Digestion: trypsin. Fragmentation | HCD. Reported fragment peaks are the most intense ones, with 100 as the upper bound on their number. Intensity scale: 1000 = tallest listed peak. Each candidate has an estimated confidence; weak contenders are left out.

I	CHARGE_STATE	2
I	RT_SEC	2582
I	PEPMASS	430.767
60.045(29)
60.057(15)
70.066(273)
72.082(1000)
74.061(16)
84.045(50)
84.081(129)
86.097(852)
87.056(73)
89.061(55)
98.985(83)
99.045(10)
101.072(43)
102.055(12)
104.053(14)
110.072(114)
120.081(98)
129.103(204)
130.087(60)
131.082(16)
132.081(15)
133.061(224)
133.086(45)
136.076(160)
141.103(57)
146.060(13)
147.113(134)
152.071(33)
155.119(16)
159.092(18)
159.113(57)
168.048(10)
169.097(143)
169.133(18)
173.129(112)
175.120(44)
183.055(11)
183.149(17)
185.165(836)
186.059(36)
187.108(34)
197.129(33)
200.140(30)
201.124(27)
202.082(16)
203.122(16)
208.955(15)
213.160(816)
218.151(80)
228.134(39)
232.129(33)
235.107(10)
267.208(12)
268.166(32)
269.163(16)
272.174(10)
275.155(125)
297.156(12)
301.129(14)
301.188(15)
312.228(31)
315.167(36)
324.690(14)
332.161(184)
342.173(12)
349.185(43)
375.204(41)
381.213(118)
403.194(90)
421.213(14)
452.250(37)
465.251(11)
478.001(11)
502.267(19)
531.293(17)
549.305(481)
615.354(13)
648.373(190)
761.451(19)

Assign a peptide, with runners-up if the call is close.
VLVPAYAK
Reliability: 0.99

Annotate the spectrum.
imm(V) (72.08), imm(L/I) (86.10), a2 (185.17), b2 (213.16), y5 (549.31), imm(P) (70.07), y1-H2O (129.10), y6 (648.37), internal-PAY (332.16), imm(Y) (136.08), internal-PA (169.10), y1 (147.11), imm(K-NH3) (84.08), y5^2+ (275.16), y3 (381.21), y2 (218.15), y1-NH3 (130.09), internal-PA-CO (141.10), y4 (452.25), internal-VP (197.13), internal-VPA (268.17), b3 (312.23), y2-H2O (200.14), y2-NH3 (201.12), y7 (761.45), internal-VP-CO (169.13), y6^2+ (324.69), internal-AY (235.11)

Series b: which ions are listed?
b2 and b3.

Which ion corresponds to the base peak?
m/z 72.082 is imm(V): the immonium ion of valine.

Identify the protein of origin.
Uncharacterized protein C14orf93 (C14orf93, Q9H972), residues 214 to 221.